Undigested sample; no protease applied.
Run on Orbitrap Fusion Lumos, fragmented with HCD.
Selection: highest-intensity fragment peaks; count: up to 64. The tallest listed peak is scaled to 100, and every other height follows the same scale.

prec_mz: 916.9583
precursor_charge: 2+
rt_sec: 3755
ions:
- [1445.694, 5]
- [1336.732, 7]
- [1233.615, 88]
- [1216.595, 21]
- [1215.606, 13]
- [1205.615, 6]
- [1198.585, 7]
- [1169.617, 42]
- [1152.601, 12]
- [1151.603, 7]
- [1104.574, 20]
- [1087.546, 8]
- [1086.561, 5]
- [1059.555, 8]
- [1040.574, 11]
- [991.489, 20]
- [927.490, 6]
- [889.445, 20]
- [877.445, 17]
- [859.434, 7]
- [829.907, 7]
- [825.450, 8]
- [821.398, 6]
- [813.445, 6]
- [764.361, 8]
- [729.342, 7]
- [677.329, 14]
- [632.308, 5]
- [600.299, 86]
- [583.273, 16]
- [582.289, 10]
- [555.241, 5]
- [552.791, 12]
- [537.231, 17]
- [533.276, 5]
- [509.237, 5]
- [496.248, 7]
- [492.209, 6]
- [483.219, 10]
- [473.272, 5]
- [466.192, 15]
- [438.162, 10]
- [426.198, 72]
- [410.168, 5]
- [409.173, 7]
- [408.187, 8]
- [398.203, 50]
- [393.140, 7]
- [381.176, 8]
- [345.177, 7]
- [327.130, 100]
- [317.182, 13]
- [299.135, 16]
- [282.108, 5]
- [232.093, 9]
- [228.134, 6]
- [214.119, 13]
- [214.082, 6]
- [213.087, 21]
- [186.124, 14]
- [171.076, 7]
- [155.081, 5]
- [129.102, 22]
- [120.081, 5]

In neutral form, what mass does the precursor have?
Multiplying (m/z − 1.00728) by 2 gives a neutral mass of 1831.902 Da.

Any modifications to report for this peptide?
Yes. To be listed: oxidation on M7.

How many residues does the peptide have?
It contains 18 residues.

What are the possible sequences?
1. SSGLKGM(ox)SLNLEPDNVGV: 99%

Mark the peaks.
int KG (186.124) | int PD (213.087) | b3-H2O (214.082) | int NV (214.119) | int LN (228.134) | b3 (232.093) | a4 (317.182) | int PDN (327.130) | b4 (345.177) | int PDNV (426.198) | b5 (473.272) | int PDNVG (483.219) | b10(2+) (496.248) | b11(2+) (552.791) | y6-H2O (582.289) | y6-NH3 (583.273) | y6 (600.299) | b7 (677.329) | y7 (729.342) | b8 (764.361) | b9-CH4SO (813.445) | b16-NH3(2+) (821.398) | b16(2+) (829.907) | b9-H2O (859.434) | b9 (877.445) | b10-CH4SO (927.490) | b10 (991.489) | b11-CH4SO (1040.574) | b11-H2O (1086.561) | b11-NH3 (1087.546) | b11 (1104.574) | b12-CH4SO (1169.617) | a12 (1205.615) | b12-H2O (1215.606) | b12-NH3 (1216.595) | b12 (1233.615) | b14 (1445.694)

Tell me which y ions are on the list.
y6 and y7.

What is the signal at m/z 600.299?
The ion observed at m/z 600.299 is y6. It represents the last 6 residues (PDNVGV), charge 1+.

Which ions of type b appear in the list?
b3, b4, b5, b7, b8, b9, b10, b11, b12, b14 and b16.